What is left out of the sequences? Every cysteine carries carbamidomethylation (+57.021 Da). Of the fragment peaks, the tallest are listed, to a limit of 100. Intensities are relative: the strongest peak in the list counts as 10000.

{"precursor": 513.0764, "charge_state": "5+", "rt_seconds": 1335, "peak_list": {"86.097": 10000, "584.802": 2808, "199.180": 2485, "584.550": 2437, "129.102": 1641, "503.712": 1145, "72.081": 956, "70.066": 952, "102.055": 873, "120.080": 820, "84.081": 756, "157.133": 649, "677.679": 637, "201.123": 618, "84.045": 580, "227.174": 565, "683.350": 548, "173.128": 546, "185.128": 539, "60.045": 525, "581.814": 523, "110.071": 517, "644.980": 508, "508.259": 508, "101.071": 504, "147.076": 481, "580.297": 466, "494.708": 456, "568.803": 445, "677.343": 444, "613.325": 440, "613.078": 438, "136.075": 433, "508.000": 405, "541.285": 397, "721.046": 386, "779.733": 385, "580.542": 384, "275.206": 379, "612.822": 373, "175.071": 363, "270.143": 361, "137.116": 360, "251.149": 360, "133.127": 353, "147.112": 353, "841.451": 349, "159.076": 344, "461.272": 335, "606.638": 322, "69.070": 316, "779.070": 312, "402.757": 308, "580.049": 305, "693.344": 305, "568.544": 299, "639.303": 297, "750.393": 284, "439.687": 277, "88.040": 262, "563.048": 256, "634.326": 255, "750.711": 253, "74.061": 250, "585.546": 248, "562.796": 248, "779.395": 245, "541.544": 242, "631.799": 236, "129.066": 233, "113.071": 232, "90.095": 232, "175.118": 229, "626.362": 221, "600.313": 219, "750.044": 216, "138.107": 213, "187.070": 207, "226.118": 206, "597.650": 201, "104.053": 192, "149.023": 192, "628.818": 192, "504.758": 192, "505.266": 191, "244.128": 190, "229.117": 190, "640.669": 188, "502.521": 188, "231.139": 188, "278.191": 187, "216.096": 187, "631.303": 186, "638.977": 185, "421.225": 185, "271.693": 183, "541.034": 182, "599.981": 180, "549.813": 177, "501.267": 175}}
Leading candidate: IISSIEQKEENKGGEDKLKM[+15.9949]IR (prob. 90%)
Calculated monoisotopic mass: 2560.3531 Da | Mass error: -2.9 ppm | Explained intensity: 37% | Protein match: 14-3-3 protein epsilon (YWHAE, P62258) | Protein positions: 62-83
Annotation: Imm-S = 60.045, Imm-E-H2O = 84.045, Imm-K-NH3 = 84.081, Imm-L/I = 86.097, Imm-D = 88.040, Imm-Q = 101.071, Imm-E = 102.055, Imm-M = 104.053, y1 = 175.118, a2 = 199.180, b2 = 227.174, y6++ = 402.757, b14+++ = 505.266, y10-CH4SO++ = 549.813, y10++ = 581.814, y15+++ = 597.650, y17+++ = 683.350, y18+++ = 721.046, y19+++ = 750.044, y20+++ = 779.070

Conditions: Source organism: Homo sapiens. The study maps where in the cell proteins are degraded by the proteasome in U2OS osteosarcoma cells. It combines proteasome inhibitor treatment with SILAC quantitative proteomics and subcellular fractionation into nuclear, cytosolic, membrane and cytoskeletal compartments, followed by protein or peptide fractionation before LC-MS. Conditions of this sample: strain: U2OS; material: cells; method: SILAC labelling, Q Exactive. The peptides result from digestion with trypsin. The technique used to fragment the peptides was HCD.